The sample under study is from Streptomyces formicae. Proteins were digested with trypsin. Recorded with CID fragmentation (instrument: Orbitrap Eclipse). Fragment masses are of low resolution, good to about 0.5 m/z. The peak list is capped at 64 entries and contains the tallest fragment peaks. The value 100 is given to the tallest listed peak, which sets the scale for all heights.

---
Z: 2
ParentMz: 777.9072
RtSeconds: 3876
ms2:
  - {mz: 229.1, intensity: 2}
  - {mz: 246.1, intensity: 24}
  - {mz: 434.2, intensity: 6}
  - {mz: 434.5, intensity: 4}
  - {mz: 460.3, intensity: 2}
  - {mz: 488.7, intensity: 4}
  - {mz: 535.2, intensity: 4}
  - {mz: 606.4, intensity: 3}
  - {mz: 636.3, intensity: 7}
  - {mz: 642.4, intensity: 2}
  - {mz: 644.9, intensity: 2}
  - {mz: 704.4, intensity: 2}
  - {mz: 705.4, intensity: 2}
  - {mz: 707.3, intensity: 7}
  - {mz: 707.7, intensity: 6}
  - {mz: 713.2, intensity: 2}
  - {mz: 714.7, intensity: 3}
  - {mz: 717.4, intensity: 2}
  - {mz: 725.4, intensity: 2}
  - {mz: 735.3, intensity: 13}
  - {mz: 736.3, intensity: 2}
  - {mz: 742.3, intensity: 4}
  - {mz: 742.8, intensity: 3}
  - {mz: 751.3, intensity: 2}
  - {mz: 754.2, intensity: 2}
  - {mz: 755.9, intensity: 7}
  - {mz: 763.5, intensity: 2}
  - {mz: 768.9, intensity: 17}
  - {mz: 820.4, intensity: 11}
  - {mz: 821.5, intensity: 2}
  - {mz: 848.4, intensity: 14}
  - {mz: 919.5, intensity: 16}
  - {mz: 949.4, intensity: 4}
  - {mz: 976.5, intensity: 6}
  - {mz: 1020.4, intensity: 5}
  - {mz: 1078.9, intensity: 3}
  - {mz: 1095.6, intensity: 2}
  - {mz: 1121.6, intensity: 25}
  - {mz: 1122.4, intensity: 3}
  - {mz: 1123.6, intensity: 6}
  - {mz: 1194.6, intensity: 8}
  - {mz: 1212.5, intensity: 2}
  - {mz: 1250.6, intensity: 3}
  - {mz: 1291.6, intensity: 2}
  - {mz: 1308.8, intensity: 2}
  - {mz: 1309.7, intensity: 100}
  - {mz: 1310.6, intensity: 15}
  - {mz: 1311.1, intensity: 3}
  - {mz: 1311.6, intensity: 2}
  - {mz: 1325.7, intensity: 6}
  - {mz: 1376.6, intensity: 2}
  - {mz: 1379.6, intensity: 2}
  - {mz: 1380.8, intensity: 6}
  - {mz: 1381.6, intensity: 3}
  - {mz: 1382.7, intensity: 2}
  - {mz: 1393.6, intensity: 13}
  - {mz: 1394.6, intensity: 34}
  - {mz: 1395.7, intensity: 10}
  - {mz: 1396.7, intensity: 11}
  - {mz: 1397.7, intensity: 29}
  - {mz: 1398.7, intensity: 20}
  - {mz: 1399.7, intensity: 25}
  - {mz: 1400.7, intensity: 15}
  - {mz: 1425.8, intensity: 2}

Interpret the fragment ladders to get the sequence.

A precursor at m/z 777.9072 with charge 2+ means a neutral mass of 1553.800 Da.

Reading from the C-terminal end, the y series starts at water plus a proton (19.018):
y2 246.1: +227.1 = a gap, perhaps A + R, or L/I + N, or Q + V
y? 636.3: +390.2 = residues left unassigned
y? 820.4: +184.1 = a gap, perhaps A + L/I, or P + S
y? 949.4: +129.0 = E
y? 1020.4: +71.0 = A
y? 1121.6: +101.2 = T
Interval from the last y ion to the full peptide (MH+): 433.2 = E with the terminal +304.21

b-ion ladder, read starting at the N-terminus, from a single proton (1.007):
b1 434.2: +433.2 = E with the terminal +304.21
b2 535.2: +101.0 = T
b3 606.4: +71.2 = A
b4 735.3: +128.9 = E
b5 848.4: +113.1 = L/I
b6 919.5: +71.1 = A
b7 976.5: +57.0 = G
b8 1123.6: +147.1 = F
b9 1194.6: +71.0 = A
b10 1309.7: +115.1 = D
b11 1380.8: +71.1 = A
Delta mass, final b ion to full peptide (MH+ minus water): 156.0 = R

The peptide assignment is (tmtpro)-ETAELAGFADAR, for which the calculated mass is 1553.801 Da. Caveat: nothing in these steps tells L from I.

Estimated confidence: 99%
Annotation: 229.1 -> y2-NH3 | 246.1 -> y2 | 434.2 -> b1 | 535.2 -> b2 | 606.4 -> b3 | 636.3 -> y6 | 717.4 -> b4-H2O | 735.3 -> b4 | 736.3 -> b4+i | 768.9 -> precursor-H2O^2 | 820.4 -> y8 | 821.5 -> y8+i | 848.4 -> b5 | 919.5 -> b6 | 949.4 -> y9 | 976.5 -> b7 | 1020.4 -> y10 | 1095.6 -> a8 | 1121.6 -> y11 | 1122.4 -> y11+i | 1123.6 -> b8 | 1194.6 -> b9 | 1291.6 -> b10-H2O | 1309.7 -> b10 | 1310.6 -> b10+i | 1380.8 -> b11 | 1381.6 -> b11+i